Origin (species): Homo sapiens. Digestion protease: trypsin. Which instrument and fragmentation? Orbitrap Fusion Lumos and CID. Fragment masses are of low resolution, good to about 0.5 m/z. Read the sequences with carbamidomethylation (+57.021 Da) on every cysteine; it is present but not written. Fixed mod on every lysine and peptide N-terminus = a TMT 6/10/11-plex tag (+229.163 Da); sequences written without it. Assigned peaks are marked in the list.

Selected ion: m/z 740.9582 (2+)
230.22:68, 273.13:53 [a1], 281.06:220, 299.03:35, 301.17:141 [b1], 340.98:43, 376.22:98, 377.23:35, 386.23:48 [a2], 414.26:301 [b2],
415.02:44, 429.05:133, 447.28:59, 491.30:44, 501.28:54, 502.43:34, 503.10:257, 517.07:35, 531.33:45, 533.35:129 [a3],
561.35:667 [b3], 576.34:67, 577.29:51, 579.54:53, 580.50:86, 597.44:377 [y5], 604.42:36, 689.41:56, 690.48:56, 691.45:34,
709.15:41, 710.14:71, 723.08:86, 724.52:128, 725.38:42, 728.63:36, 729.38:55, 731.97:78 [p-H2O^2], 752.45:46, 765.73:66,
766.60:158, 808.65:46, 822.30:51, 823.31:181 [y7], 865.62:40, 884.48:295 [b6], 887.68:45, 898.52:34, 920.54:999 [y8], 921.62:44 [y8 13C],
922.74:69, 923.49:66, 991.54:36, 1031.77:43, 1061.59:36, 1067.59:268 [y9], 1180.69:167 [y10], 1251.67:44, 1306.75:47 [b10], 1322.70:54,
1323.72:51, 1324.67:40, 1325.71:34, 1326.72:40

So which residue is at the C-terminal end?
Arginine, i.e. R.

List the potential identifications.
ALFPPEPLVLR (firm, 99%)